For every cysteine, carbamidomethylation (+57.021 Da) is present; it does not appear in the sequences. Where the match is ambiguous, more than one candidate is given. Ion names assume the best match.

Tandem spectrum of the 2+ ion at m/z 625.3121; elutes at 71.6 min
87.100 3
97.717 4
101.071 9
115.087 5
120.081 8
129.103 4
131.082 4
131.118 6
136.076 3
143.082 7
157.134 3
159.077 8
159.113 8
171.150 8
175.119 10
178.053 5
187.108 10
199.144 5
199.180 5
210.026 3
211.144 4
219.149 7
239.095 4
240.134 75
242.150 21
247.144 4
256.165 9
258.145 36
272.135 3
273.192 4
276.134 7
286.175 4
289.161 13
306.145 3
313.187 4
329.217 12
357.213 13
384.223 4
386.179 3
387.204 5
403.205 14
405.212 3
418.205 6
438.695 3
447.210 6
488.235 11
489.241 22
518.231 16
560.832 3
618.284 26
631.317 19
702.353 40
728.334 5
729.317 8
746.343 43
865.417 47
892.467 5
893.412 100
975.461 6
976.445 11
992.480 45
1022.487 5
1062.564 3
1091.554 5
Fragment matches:
- imm. Q, 101.071
- imm. F, 120.081
- a2, 131.082
- b2, 159.077
- SV-CO internal, 159.113
- VV-CO internal, 171.150
- y1, 175.119
- SV internal, 187.108
- VV internal, 199.144
- VF-CO internal, 219.149
- b3-H2O, 240.134
- VF internal, 247.144
- b3, 258.145
- y2-NH3, 272.135
- FQ internal, 276.134
- SVV internal, 286.175
- y2, 289.161
- a4, 329.217
- b4, 357.213
- y3, 418.205
- y7-NH3^2, 438.695
- y7^2, 447.210
- y8-NH3^2, 488.235
- y4, 489.241
- y5, 618.284
- y6-H2O, 728.334
- y6-NH3, 729.317
- y6, 746.343
- y7, 893.412
- y8-NH3, 975.461
- y8, 992.480
- y9, 1091.554
Suggested sequence: ASVVFQEAENR - 99%
PTMs: none
Intensity explained: 66%
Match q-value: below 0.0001
Measured neutral mass: 1248.610 Da
Order not shown by the fragments: A1-S2

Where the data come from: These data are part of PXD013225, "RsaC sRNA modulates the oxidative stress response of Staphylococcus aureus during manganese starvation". The origin of the sample is Staphylococcus aureus. Proteins were digested with trypsin.